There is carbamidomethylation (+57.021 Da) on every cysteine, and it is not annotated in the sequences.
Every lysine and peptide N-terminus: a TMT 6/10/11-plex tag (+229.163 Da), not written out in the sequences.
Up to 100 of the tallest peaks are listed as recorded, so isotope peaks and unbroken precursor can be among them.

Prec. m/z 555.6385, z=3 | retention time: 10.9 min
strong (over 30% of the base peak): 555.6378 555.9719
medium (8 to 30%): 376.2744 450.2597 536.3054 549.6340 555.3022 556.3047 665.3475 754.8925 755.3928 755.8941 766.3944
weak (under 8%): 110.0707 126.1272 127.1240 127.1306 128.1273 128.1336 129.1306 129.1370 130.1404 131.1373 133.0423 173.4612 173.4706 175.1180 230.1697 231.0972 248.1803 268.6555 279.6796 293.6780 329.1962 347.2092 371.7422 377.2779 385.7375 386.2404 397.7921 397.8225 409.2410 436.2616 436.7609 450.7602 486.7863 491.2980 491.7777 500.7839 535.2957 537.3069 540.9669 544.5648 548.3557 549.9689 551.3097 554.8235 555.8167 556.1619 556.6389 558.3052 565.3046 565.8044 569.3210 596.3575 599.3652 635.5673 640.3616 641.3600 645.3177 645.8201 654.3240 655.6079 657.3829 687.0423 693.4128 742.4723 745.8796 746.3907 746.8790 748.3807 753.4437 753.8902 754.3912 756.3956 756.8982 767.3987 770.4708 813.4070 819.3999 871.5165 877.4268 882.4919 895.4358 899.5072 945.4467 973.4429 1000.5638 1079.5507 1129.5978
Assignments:
y1 376.2744
y2 536.3054
y2^2 268.6555
y3 665.3475
y4 766.3944
y5 895.4358
y7 1079.5507
b3^2 293.6780
b4 657.3829
b4^2 329.1962
b5 770.4708
b5^2 385.7375
b6 899.5072
b6^2 450.2597
b7 1000.5638
b7^2 500.7839
b8 1129.5978
b8^2 565.3046
b9^2 645.3177
y4-18 748.3807
y5-18 877.4268
b3-17 569.3210
b4-17 640.3616
b5-17 753.4437
b6-17 882.4919
b7-18^2 491.7777
a5 742.4723
a6 871.5165
precursor-18^3 549.6340
precursor^3 555.6378
int ET 231.0972
imm C(cam) 133.0423
tag ion 230.1697
reporter ion 126.1272
reporter ion 127.1240
reporter ion 127.1306
reporter ion 128.1273
reporter ion 128.1336
reporter ion 129.1306
reporter ion 129.1370
reporter ion 130.1404
reporter ion 131.1373
y1 13C 377.2779
b5^2 13C 386.2404
b6^2 13C 450.7602
y2 13C 537.3069
precursor-18^3 13C 549.9689
precursor^3 13C 555.9719
precursor^3 13C2 556.3047
precursor^3 13C3 556.6389
b8^2 13C 565.8044
b4-17 13C 641.3600
b9^2 13C 645.8201
y4 13C 767.3987
Ranking:
1) RAEALETECK (99%)
Modified residues: only the fixed ones; Chemical formula: C64[13C]8H123N17[15N]2O23S; Calculated monoisotopic mass: 1663.8969 Da; Explained intensity: 76%; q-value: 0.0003; Protein match: Putative kinesin family protein (CTHT_0004430, G0RZW3); Residues: 1783-1792; Species: Chaetomium thermophilum; Residues the ladder does not order: R1-E3

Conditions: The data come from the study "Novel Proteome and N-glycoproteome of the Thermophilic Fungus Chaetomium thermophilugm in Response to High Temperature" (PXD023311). Origin (species): Thermochaetoides thermophila. Experimental condition: strain: CGMCC 3.17990; material: mycelium; medium: CCM medium; time: 3 days growth; temperature: 30, 50 and 55 °C mixed in one TMT set; fraction: 7. Cleaved with trypsin. Spectra were recorded on Q Exactive Plus using HCD fragmentation.